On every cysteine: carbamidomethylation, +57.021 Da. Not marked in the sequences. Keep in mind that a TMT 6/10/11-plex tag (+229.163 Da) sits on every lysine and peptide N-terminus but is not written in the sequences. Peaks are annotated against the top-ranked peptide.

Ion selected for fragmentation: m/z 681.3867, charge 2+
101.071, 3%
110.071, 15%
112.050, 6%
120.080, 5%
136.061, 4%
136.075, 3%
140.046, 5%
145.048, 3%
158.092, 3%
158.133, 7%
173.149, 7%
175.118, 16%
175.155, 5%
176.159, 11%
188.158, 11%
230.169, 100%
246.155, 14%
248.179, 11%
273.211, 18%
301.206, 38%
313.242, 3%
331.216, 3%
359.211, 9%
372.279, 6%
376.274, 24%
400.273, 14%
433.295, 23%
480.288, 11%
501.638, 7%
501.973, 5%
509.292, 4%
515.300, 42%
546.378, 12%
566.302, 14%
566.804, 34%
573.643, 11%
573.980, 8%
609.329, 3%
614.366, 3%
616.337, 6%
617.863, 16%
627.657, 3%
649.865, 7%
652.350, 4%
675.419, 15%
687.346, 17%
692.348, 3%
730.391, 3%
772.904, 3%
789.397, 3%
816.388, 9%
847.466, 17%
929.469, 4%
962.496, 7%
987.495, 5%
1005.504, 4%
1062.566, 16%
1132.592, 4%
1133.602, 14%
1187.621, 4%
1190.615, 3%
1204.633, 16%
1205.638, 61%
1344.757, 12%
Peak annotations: 376.274 -> y1; 433.295 -> y2; 546.378 -> y3; 675.419 -> y4; 847.466 -> y6; 962.496 -> y7; 301.206 -> b1; 400.273 -> b2; 515.300 -> b3; 687.346 -> b5; 816.388 -> b6; 929.469 -> b7; 273.211 -> a1; 372.279 -> a2; 230.169 -> intact tag
Peptide matches:
1) AVDGDELGK (0.99)
Formula: C53[13C]8H102N12[15N]2O20 | Mass error: -1.1 ppm | Share of listed intensity explained: 45% | Cleavages seen: 7 of 8 | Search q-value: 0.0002 | Species: Nematostella vectensis

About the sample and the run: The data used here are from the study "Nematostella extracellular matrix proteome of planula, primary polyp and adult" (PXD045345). Sample: Nematostella vectensis. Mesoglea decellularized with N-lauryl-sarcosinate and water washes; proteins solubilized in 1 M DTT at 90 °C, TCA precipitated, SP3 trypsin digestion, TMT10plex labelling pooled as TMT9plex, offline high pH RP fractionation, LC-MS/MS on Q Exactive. Sample details: material: decellularized mesoglea (extracellular matrix). The digesting enzyme was trypsin. MS instrument: Q Exactive.